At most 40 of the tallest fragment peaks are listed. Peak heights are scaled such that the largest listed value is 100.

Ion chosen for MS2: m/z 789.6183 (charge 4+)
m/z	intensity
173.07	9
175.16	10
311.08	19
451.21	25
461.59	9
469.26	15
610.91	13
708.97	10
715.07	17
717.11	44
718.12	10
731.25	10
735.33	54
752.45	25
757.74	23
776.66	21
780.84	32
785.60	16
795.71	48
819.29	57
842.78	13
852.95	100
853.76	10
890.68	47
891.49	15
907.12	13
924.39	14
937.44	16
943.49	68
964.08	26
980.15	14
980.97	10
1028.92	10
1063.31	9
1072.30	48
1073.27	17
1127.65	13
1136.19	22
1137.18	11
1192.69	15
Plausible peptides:
- EAQGTLTALQSENENHPDIADRASSETDR	0.99
Modified residues: none; Calculated mass: 3154.4399 Da; Intensity explained: 66%; Bond coverage: 15 of 28; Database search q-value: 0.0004; Protein match: RNA polymerase-binding transcription factor DksA (dksA, A0A1S1P8R3); Observed mass: 3154.444 Da; Order taken from the database: E1-Q3, N15-H16, P17-D18, I19-D28
Annotation:
175.16	y1
610.91	y11++
717.11	y13++
842.78	y15++
907.12	y16++
964.08	y17++
1028.92	y18++
1072.30	y19++
715.07	y19+++
1136.19	y20++
757.74	y20+++
1192.69	y21++
795.71	y21+++
819.29	y22+++
852.95	y23+++
890.68	y24+++
924.39	y25+++
943.49	y26+++
311.08	b3-H2O
469.26	b5-H2O
173.07	a2

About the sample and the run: Sample organism: Methylorubrum extorquens PA1. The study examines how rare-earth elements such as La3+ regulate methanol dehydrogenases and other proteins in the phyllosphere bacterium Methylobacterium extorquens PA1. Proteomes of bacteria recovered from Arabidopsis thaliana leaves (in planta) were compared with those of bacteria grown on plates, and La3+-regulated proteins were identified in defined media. The sample: strain: PA1; material: bacterial cells. Digestion enzyme: trypsin. Tandem mass spectra were obtained on Orbitrap Fusion by means of HCD fragmentation. Low-resolution MS/MS; allow 0.5 m/z on fragment masses.